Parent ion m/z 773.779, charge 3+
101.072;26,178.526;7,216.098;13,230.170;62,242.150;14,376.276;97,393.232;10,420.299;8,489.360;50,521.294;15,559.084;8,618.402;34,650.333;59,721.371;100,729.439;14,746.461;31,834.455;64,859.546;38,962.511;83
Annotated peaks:
376.276 → y1
489.360 → y2
618.402 → y3
746.461 → y4
859.546 → y5
393.232 → b1
521.294 → b2
650.333 → b3
721.371 → b4
834.455 → b5
962.511 → b6
729.439 → y4-NH3
216.098 → internal SQ
242.150 → internal LQ
101.072 → imm. Q
230.170 → cleaved tag
Proposed sequence: [TMT6plex]-YQEALQLGSQLLQELK[TMT6plex]
ID confidence: 99%
Modifications: a TMT 6/10/11-plex tag on the N-terminus and a TMT 6/10/11-plex tag on K16
Monoisotopic mass: 2318.3251 Da
Bond coverage: 11 of 15
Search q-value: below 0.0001
Stretches of unproven order: L7-L11

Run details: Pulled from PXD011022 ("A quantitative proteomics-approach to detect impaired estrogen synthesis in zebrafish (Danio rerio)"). The sample derives from Danio rerio. Sample conditions: material: testis; time: 21 days exposure. Protein digestion was performed with trypsin. Instrument for these spectra: Q Exactive.